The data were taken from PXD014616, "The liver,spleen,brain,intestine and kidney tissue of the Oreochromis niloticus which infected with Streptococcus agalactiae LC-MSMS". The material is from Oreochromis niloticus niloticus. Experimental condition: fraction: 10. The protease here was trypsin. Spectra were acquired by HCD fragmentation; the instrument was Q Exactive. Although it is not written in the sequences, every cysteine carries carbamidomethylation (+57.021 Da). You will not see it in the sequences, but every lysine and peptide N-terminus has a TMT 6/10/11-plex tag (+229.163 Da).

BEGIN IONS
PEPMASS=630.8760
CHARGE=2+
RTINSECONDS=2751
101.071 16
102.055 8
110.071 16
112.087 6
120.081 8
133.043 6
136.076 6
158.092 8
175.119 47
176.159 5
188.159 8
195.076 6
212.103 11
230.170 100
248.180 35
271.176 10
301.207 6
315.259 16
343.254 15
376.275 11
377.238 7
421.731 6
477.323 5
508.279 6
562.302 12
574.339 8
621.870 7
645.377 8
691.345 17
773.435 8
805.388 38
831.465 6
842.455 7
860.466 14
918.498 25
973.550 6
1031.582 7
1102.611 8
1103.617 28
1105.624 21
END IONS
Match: ISSGAQSILR (near certain, 99%)
Formula: C51[13C]4H98N15[15N]O17
Precursor error: -2.1 ppm
Explained intensity: 52%
Bond coverage: 8 of 9
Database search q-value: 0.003
From protein: Alpha-galactosidase (NAGA, A0A669EQ22)
Location: 291-300
Observed mass: 1259.737 Da
Ions assigned: {"101.07": "imm(Q)", "112.09": "imm(R-NH3)", "158.09": "y1-NH3", "175.12": "y1", "230.17": "intact tag", "271.18": "y2-NH3", "315.26": "a1", "343.25": "b1", "574.34": "b4", "621.87": "parent-H2O++", "645.38": "b5", "773.44": "b6", "831.47": "y8", "842.46": "b7-H2O", "860.47": "b7", "918.50": "y9", "973.55": "b8"}